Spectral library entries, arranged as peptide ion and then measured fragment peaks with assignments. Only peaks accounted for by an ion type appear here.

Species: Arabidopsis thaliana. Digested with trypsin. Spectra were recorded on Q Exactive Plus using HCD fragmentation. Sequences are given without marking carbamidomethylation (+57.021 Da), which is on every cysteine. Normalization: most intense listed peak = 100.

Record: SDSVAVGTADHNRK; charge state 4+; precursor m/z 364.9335
110.072: 72 = imm. H
112.087: 41 = imm. R-NH3
129.102: 100 = y1-H2O
130.086: 26 = y1-NH3
147.113: 26 = y1
203.066: 30 = b2
272.087: 66 = b3-H2O
277.661: 35 = y4++
290.098: 33 = b3
370.693: 23 = y6++
371.155: 27 = b4-H2O
417.260: 24 = y3
440.722: 37 = y8-H2O++
449.728: 38 = y8++
554.316: 44 = y4
669.344: 21 = y5
740.381: 15 = y6
Confidence: almost certain